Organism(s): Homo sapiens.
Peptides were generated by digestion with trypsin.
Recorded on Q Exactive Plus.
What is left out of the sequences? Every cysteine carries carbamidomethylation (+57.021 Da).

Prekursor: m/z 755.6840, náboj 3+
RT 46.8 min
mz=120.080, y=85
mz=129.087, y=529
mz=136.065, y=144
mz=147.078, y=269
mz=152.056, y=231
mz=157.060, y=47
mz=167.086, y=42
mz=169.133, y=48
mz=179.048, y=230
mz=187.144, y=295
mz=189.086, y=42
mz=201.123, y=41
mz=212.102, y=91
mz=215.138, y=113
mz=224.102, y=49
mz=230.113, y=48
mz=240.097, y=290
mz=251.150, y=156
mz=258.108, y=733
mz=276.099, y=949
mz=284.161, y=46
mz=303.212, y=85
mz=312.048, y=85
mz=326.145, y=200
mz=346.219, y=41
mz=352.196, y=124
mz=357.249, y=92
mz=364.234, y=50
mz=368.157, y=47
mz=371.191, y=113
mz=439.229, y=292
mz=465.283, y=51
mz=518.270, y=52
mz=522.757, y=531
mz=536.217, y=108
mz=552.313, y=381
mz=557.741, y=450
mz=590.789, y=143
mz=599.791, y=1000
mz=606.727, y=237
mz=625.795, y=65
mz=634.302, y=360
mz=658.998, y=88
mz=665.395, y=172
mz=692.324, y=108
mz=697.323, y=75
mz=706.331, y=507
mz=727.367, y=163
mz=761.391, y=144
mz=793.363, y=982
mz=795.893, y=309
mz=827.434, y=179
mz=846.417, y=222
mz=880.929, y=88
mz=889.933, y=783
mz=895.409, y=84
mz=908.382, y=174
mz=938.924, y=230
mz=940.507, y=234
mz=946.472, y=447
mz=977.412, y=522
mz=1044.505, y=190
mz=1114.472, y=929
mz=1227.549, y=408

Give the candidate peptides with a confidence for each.
  SSTLSTHLLIHS(ph)DTRPYPC [0.99]

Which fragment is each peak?
179.048  y1
276.099  y2
536.217  y4
692.324  y5
793.363  y6
908.382  y7
606.727  y9^2+
895.409  y14^2+
938.924  y15^2+
827.434  b8
940.507  b9
977.412  y8-H3PO4
1114.472  y9-H3PO4
557.741  y9-H3PO4^2+
1227.549  y10-H3PO4
727.367  y12-H3PO4^2+
795.893  y13-H3PO4^2+
846.417  y14-H3PO4^2+
889.933  y15-H3PO4^2+
157.060  b2-H2O
258.108  b3-H2O
371.191  b4-H2O
946.472  b17-H3PO4^2+
147.078  a2
187.144  int. TL-CO
189.086  int. ST
201.123  int. LS
215.138  int. TL
251.150  int. HL
326.145  int. STH
352.196  int. THL
364.234  int. HLL
439.229  int. LSTH
465.283  int. THLL
518.270  int. TRPY

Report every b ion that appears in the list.
b8 and b9.